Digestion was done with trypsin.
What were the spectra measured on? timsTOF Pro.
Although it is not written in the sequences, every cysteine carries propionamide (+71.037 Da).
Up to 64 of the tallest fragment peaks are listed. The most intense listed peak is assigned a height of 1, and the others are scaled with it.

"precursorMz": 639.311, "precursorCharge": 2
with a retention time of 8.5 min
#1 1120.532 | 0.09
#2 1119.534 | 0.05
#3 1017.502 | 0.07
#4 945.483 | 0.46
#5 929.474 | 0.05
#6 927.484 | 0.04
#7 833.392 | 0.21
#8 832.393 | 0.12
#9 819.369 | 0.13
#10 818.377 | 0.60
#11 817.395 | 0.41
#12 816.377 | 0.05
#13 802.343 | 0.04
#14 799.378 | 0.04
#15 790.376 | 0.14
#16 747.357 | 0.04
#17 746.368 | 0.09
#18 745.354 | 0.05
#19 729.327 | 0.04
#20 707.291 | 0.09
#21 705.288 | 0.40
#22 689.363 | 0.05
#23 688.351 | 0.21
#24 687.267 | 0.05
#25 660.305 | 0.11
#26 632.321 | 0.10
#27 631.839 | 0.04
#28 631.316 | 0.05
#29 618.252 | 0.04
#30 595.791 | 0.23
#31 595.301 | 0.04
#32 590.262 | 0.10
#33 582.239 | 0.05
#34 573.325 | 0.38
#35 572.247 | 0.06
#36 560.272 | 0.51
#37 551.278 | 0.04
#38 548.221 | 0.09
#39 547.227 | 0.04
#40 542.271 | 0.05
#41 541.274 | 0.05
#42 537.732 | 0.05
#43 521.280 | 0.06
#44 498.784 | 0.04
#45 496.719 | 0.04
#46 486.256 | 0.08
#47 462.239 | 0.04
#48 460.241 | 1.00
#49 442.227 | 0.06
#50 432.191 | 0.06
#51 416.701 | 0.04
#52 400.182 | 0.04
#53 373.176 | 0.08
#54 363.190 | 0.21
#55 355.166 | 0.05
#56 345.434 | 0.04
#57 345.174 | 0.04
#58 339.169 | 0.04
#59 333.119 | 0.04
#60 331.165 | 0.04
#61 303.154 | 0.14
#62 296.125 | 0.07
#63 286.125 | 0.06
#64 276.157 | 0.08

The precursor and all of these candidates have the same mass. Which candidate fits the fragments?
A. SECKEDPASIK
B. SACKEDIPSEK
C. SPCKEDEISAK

B, i.e. SACKEDIPSEK. Matching b and y ions: 1 for A, 14 for B and 2 for C.

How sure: very strong
Fragment assignments:
* 276.157 = y2
* 333.119 = b3
* 345.174 = y3-H2O
* 363.190 = y3
* 432.191 = CKE internal
* 442.227 = y4-H2O
* 460.241 = y4
* 486.256 = KEDI internal
* 560.272 = y9++
* 572.247 = b5-H2O
* 573.325 = y5
* 590.262 = b5
* 595.791 = y10++
* 688.351 = y6
* 705.288 = b6
* 790.376 = a7
* 799.378 = y7-H2O
* 817.395 = y7
* 818.377 = b7
* 927.484 = y8-H2O
* 945.483 = y8
* 1119.534 = y9